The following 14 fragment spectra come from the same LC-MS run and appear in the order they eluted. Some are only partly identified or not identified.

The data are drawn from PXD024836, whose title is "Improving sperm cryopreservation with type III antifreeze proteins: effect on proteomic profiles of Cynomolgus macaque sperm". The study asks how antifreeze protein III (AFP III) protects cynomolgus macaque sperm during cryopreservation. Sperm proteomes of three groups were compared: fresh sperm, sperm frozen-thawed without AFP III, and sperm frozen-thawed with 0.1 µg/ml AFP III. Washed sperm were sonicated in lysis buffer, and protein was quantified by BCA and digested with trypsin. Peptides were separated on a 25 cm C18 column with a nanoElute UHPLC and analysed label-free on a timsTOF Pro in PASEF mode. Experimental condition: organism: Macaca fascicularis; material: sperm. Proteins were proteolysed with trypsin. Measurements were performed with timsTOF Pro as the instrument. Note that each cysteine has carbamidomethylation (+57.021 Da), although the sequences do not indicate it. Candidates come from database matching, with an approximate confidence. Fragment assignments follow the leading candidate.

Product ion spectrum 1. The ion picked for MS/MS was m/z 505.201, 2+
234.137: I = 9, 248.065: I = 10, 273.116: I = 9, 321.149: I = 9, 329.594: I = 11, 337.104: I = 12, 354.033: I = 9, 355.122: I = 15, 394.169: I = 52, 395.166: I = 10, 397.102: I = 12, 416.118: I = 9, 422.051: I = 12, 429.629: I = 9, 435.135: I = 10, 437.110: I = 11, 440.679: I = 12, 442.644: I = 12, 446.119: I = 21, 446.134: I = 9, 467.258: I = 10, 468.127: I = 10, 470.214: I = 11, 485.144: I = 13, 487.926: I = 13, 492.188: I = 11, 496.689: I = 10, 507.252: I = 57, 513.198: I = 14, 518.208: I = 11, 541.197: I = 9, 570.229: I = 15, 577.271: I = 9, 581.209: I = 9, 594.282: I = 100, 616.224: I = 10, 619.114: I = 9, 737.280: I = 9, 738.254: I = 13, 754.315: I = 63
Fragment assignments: y3 394.169; y4 507.252; y5 594.282; y6 754.315; b4 416.118; y6-NH3 737.280; p-NH3++ 496.689; int. CS 248.065
Proposed sequence: GES[Dehydrated]CSLCSK
Probability: 0.50
Could also be: GE[Dehydrated]SCSLCSK (0.40)
Observed mass: 1008.387 Da

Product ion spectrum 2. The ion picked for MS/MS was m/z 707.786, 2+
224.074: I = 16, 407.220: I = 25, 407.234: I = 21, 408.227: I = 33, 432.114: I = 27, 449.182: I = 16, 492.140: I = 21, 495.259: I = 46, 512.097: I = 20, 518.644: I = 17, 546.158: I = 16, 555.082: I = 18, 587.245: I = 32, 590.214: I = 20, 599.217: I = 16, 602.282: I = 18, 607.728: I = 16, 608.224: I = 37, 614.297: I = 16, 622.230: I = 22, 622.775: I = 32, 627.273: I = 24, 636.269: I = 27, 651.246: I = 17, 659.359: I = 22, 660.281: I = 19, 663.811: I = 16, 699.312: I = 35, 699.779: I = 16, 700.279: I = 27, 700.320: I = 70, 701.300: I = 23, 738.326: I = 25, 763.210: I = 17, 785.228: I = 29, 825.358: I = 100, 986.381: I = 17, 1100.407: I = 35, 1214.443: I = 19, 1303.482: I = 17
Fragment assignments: y3 407.234; y6 738.326; y7 825.358; y9 1100.407; y10 1214.443; y10++ 607.728; y11++ 651.246; b5 590.214; y10-NH3++ 599.217
Proposed sequence: LSNN[Deamidated]CSDESPYK
Probability: 0.90
Could also be: LSN[Deamidated]NCSDESPYK (0.05)
Bonds covered: 6 of 11 | Observed mass: 1413.557 Da

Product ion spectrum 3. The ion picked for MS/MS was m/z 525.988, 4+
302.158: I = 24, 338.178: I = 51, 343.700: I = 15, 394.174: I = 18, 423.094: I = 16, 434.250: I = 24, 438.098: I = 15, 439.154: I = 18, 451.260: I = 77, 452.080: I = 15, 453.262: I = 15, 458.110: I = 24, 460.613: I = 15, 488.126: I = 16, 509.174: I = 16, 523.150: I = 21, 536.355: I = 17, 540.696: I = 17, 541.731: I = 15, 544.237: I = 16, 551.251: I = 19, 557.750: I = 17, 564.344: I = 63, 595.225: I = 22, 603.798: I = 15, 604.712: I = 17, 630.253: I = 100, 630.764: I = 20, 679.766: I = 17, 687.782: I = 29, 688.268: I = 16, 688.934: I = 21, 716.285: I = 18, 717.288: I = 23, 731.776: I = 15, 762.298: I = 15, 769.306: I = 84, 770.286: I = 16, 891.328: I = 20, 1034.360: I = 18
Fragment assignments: y6 717.288; y10++ 630.253; y11++ 687.782; y12++ 769.306; b3 338.178; b4 451.260; b5 564.344; y9-NH3++ 541.731; int. YDCR 595.225
Proposed sequence: HSILLYDCRPEESCHGK
Probability: 0.90
Could also be: nothing close
Bonds covered: 6 of 16 | Observed mass: 2099.923 Da

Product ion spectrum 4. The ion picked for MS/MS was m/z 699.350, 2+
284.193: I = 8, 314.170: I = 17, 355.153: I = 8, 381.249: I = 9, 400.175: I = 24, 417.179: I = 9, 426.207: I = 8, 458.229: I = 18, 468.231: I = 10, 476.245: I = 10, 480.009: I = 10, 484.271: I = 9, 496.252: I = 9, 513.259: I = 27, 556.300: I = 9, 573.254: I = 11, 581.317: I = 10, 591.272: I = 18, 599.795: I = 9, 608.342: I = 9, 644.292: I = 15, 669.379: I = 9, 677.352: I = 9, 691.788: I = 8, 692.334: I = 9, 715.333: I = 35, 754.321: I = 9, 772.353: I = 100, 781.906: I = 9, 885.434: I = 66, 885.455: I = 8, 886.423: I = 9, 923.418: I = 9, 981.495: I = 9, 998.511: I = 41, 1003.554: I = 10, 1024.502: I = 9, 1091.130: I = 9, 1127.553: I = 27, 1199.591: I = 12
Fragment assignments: nothing assigned
Proposed sequence: no confident match
Observed mass: 1396.685 Da

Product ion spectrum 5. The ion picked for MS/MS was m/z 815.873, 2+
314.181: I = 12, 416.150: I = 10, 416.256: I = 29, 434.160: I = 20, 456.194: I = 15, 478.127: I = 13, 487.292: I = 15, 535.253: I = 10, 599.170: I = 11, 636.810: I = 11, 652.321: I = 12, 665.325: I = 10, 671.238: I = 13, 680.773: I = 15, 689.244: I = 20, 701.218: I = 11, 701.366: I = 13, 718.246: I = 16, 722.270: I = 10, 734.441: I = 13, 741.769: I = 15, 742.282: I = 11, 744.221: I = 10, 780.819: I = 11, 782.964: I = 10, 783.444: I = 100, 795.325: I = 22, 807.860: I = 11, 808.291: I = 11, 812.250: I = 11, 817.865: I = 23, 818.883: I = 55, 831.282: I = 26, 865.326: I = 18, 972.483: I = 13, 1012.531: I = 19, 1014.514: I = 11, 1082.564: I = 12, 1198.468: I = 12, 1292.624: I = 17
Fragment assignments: y3 416.256; y4 487.292; y7 783.444; y10 1082.564; y12++ 665.325; b8-NH3 831.282; b12-NH3 1198.468
Proposed sequence: SVDCSANNPAQAQLR
Probability: 0.80
Could also be: nothing close
Observed mass: 1629.731 Da

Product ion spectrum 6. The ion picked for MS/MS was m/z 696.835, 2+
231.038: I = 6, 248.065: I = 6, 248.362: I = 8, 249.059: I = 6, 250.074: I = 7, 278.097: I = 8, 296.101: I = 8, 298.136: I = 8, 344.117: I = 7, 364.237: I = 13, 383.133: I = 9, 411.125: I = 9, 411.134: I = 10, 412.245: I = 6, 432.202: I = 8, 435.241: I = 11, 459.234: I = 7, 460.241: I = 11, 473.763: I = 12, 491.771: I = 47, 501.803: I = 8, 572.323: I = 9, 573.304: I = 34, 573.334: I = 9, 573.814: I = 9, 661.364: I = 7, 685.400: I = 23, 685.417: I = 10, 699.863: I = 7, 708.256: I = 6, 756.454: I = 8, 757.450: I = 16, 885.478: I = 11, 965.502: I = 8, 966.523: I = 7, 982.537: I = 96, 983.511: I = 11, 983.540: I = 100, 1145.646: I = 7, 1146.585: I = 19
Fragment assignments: y3 459.234; y4 572.323; y5 685.417; y6 756.454; y7 885.478; y8 982.537; y8++ 491.771; y9++ 573.304; b2 248.065; b3 411.134; b6 708.256; y8-NH3 965.502; a3 383.133; int. PEA 298.136; int. PEALLH 661.364; y8 isotope 983.540
Proposed sequence: SCYPEALLHFR
Probability: 0.99
Could also be: nothing close
Bonds covered: 7 of 10 | Observed mass: 1391.655 Da

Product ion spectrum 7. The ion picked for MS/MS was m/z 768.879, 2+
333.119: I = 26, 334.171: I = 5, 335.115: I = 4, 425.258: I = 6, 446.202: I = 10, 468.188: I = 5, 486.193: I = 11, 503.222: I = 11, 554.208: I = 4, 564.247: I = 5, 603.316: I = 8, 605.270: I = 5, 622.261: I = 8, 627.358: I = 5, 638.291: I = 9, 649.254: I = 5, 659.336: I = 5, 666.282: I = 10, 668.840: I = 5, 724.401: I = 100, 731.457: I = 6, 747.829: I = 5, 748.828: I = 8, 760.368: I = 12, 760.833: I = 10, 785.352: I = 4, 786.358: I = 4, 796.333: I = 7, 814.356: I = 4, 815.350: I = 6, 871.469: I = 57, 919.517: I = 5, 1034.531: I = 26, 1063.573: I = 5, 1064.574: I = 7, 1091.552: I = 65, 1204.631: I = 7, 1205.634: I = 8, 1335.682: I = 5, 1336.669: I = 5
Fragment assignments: y3 425.258; y6 724.401; y7 871.469; y8 1034.531; y9 1091.552; y10 1204.631; y11 1335.682; b3 333.119; b4 446.202; b5 503.222; b6 666.282; y11-H2O++ 659.336; b5-NH3 486.193; b6-NH3 649.254; b7-NH3 796.333; a6 638.291; p-NH3++ 760.368; int. LGY 334.171; y10 isotope 1205.634
Proposed sequence: SNMLGYFPTTIHR
Probability: 0.99
Could also be: nothing close
Bonds covered: 7 of 12 | Observed mass: 1535.743 Da

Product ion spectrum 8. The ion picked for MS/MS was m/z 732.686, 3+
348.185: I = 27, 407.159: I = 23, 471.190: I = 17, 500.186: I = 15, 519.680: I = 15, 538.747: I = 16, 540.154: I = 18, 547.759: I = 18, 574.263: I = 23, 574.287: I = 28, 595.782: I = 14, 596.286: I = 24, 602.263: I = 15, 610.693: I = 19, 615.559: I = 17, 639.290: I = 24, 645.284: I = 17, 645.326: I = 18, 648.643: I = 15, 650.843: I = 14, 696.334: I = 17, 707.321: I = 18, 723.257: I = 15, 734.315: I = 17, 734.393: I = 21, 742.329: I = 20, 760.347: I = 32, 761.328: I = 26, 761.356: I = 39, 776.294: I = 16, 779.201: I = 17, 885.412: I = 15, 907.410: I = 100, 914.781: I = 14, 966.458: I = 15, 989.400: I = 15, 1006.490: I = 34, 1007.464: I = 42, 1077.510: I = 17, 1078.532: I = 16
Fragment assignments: y5 574.287; y6 645.326; y7 760.347; y8 907.410; y9 1006.490; y10 1077.510; b3 348.185; b6 707.321; y7-H2O 742.329; y12-H2O++ 650.843; b9-NH3 989.400
Proposed sequence: AYLTEENGQIAVFDAT[Dehydrated]NTTR
Probability: 0.15
Could also be: AYLTEENGQIAVFDATNT[Dehydrated]TR (0.15); AYLTEENGQIAVFDATNTT[Dehydrated]R (0.15)
Observed mass: 2195.036 Da

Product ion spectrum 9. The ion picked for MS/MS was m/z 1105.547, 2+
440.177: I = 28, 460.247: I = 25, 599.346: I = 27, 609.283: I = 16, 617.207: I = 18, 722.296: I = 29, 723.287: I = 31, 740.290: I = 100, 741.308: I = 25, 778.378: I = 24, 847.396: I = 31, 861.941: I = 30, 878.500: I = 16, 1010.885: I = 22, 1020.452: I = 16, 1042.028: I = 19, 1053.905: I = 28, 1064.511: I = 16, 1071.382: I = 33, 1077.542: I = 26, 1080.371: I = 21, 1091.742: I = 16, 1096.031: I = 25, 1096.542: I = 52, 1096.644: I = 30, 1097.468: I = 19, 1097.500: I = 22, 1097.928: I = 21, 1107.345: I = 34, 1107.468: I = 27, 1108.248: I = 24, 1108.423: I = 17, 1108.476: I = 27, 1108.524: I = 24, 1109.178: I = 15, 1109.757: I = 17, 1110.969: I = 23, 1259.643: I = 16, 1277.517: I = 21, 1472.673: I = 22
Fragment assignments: nothing assigned
Proposed sequence: no reliable match
Observed mass: 2209.079 Da

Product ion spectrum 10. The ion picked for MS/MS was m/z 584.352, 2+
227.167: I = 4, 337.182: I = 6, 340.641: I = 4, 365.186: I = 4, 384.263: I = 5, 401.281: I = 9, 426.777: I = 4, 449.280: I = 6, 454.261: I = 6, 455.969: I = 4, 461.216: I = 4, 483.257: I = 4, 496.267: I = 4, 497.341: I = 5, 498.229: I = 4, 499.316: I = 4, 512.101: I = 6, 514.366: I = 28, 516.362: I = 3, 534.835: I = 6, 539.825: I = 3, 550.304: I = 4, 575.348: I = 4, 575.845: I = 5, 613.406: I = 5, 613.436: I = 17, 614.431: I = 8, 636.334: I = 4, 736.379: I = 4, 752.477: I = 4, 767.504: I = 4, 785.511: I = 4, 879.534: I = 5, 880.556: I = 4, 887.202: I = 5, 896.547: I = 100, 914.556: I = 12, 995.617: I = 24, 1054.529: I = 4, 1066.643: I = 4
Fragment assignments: nothing assigned
Proposed sequence: no peptide assigned
Observed mass: 1166.689 Da

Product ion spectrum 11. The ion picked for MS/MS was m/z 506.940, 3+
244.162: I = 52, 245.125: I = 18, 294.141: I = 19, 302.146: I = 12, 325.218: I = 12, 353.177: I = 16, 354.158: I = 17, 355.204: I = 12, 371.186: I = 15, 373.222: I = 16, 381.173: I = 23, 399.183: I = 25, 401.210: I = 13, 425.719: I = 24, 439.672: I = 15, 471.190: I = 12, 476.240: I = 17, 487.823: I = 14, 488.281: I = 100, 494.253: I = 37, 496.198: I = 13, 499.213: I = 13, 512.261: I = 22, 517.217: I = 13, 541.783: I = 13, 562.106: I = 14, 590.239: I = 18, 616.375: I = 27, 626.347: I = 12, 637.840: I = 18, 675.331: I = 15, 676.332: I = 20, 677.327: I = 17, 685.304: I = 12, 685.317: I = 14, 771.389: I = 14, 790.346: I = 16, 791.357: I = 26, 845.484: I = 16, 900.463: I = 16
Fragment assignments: y2 244.162; y4 488.281; y5 616.375; b4 399.183; b5 512.261; b6 675.331; b7 790.346; y3-H2O 373.222; b3-H2O 294.141; b4-H2O 381.173; b5-H2O 494.253; a4 371.186
Proposed sequence: DLT[Dehydrated]SIYDIKPFPK
Probability: 0.20
Could also be: D[Dehydrated]LTSIYDIKPFPK (0.15)
Observed mass: 1517.798 Da

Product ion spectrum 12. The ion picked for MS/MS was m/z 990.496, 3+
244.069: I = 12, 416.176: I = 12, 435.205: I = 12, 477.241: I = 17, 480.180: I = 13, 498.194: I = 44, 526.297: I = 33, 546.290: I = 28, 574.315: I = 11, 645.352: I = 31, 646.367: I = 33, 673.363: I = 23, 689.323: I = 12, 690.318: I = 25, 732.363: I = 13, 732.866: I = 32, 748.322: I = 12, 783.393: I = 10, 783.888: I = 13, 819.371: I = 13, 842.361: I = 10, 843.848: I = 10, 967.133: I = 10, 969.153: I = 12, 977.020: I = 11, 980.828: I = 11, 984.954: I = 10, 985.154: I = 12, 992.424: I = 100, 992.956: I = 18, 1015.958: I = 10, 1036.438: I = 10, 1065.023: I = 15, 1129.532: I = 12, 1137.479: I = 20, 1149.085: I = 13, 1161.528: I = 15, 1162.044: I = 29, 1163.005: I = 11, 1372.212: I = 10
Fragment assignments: nothing assigned
Proposed sequence: none found
Observed mass: 2968.466 Da

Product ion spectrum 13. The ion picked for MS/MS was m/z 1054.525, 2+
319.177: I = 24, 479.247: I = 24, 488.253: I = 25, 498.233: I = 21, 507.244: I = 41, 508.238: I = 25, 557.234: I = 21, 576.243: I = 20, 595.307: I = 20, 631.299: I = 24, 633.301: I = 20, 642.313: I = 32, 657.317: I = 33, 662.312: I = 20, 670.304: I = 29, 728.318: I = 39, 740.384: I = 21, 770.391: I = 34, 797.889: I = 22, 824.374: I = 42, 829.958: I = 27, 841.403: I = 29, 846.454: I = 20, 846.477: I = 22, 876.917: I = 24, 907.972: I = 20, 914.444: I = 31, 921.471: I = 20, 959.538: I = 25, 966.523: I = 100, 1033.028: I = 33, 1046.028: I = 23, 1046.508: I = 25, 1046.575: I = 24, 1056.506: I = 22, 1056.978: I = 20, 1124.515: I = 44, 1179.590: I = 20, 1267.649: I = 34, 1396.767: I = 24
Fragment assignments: y5 657.317; y8 966.523; y11 1267.649; b4 507.244; b5 670.304; b6 841.403; y10-NH3 1179.590; b6-NH3 824.374; b9-H2O 1124.515; a4 479.247; a5 642.313; int. YYK[Carbamyl] 498.233
Proposed sequence: LETYYK[Carbamyl]ATEPVIAFYEK
Probability: 0.40
Could also be: nothing close
Observed mass: 2107.035 Da

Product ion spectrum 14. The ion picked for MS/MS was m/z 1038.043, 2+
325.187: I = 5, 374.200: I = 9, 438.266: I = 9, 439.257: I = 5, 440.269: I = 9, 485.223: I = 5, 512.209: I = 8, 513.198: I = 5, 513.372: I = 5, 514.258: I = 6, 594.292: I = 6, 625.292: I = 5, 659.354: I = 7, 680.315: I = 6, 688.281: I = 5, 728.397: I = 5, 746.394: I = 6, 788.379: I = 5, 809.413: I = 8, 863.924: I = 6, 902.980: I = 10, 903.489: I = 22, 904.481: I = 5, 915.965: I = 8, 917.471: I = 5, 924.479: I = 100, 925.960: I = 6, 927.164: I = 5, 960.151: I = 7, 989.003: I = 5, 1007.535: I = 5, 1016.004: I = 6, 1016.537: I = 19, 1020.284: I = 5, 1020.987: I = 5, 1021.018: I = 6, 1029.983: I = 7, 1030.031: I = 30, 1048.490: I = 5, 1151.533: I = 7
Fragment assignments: nothing assigned
Proposed sequence: unidentified
Observed mass: 2074.071 Da